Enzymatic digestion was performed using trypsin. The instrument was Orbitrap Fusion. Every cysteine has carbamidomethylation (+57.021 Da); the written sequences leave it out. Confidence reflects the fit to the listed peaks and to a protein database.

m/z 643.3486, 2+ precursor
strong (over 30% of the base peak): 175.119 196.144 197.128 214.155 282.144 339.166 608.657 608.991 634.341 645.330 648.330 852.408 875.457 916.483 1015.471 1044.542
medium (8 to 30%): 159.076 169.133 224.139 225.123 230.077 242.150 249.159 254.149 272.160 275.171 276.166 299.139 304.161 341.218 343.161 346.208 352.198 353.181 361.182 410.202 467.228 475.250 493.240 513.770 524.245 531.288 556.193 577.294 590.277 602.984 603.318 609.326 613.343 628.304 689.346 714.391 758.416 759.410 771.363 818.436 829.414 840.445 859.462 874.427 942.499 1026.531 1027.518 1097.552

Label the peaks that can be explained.
175.119 y1; 214.155 a2; 224.139 b2-H2O; 225.123 b2-NH3; 242.150 b2; 304.161 y2; 352.198 b3-H2O; 353.181 b3-NH3; 361.182 y3; 410.202 b4-NH3; 513.770 y10-H2O(2+); 531.288 y5; 628.304 y6-NH3; 634.341 precursor-H2O(2+); 645.330 y6; 758.416 y7; 859.462 y8; 916.483 y9; 1026.531 y10-H2O; 1027.518 y10-NH3; 1044.542 y10

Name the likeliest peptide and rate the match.
QIQGTLNGLGER
Reliability: confident, 99%
Another precursor seems to contribute: SAIYYVDEAQK, 2+, precursor 643.82. Ions: 159.076 b2; 272.160 b3; 275.171 y2; 346.208 y3; 475.250 y4; 590.277 y5; 689.346 y6; 852.408 y7; 1015.471 y8